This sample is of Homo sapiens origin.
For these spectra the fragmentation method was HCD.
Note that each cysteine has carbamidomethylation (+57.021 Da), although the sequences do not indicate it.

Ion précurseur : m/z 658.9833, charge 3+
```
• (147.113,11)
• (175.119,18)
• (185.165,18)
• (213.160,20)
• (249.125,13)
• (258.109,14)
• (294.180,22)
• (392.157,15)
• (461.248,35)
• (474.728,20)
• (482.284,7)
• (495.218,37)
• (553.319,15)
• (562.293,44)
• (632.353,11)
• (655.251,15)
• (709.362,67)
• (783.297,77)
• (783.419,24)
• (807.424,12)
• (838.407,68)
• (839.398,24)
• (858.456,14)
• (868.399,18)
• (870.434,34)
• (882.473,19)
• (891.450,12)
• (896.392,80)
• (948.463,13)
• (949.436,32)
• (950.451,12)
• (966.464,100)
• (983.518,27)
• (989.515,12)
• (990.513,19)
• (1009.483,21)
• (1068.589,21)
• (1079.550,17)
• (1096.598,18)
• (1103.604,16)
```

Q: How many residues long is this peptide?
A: Number of residues: 16.

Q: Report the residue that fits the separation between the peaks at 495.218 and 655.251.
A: The gap comes to 160.033. The residue that fits is cysteine (C) with carbamidomethylation, residue mass 160.031.

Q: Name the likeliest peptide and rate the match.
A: HDLECQLIQEFTSAQR
Confidence in the match: 99%
Alternative assignments: none

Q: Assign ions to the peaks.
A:
966.464 → y8+
896.392 → b7+
838.407 → y7+
709.362 → y6+
562.293 → y5+
495.218 → b4+
461.248 → y4+
949.436 → y8-NH3+
1009.483 → b8+
474.728 → y8-H2O++
868.399 → a7+
175.119 → y1+
1079.550 → y9+
392.157 → b6++
655.251 → b5+
258.109 → QE internal
249.125 → FT internal
948.463 → y8-H2O+

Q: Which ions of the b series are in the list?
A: b4, b5, b6, b7 and b8.

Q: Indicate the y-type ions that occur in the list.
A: y1, y4, y5, y6, y7, y8 and y9.

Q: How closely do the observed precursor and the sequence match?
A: Against the calculated m/z of 658.9828, the error is +0.8 ppm.

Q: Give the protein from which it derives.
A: Exocyst complex component 5 (EXOC5, O00471), residues 190 to 205.